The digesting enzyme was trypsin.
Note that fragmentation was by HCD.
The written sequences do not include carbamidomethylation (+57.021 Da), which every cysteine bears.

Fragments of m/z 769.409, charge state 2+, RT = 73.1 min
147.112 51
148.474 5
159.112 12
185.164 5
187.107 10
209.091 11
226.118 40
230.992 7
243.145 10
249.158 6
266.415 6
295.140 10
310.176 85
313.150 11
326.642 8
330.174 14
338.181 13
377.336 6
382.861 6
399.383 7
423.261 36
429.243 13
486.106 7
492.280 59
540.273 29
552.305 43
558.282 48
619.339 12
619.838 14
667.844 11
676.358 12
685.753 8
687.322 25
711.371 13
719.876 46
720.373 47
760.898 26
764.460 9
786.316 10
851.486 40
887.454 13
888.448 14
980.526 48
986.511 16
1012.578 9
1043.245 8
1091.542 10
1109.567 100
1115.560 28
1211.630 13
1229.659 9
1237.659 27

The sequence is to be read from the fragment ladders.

The precursor ion (m/z 769.409, charge 2+) has a neutral mass of 1536.803 Da.

The y ladder begins at 19.018 (water plus a proton) and is read from the C-terminus:
y1 147.112: +128.094 = K
y2 310.176: +163.064 = Y
y3 423.261: +113.085 = L/I
y4 552.305: +129.044 = E
y6 764.460: +212.155 = a gap that fits L/I + V (order open)
y7 851.486: +87.026 = S
y8 980.526: +129.040 = E
y9 1109.567: +129.041 = E
y10 1237.659: +128.092 = K
Beyond the last y ion, up to the whole peptide (MH+): 300.15 = unidentified residues

b ladder, read from the N-terminal end, beginning with a proton (1.007):
b2 187.107: +186.100 = a gap that fits S + V (order open)
b4 429.243: +242.136 = a gap that fits E + L/I, or K + N (order open)
b5 558.282: +129.039 = E
b6 687.322: +129.040 = E
b8 887.454: +200.132 = a gap that fits L/I + S, or T + V (order open)
b9 986.511: +99.057 = V
b10 1115.560: +129.049 = E
Between the last b ion and the whole peptide (MH+ - H2O): 404.24 = unidentified residues

b 187.107 plus y 1237.659 differs from the neutral mass plus two protons by 114.05 = N
b 887.454 plus y 764.460 differs from the neutral mass plus two protons by 113.10 = L/I

Partial sequence: [gap 186.100]NKEESLVELYK. Read L as L or I.

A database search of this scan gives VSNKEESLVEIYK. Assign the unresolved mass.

186.100: VS, 186.100 by calculation
Total: 1536.804 Da calculated, 1536.803 Da from the precursor.

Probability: 99%
Fragment annotation: 1109.567 y_9, 310.176 y_2, 147.112 y_1, 558.282 b_5, 980.526 y_8, 720.373 y_12++ iso1, 719.876 y_12++, 552.305 y_4, 851.486 y_7, 423.261 y_3, 540.273 b_5-H2O, 1115.560 b_10, 1237.659 y_10, 760.898 parent-NH3++, 687.322 b_6, 986.511 b_9, 330.174 int(SNK), 619.838 y_10++ iso1, 711.371 y_12-NH3++, 429.243 b_4, 887.454 b_8, 1211.630 b_11-NH3, 619.339 y_10++, 159.112 a_2, 676.358 y_11++, 667.844 y_11-NH3++, 243.145 int(NK), 187.107 b_2, 1091.542 y_9-H2O, 764.460 y_6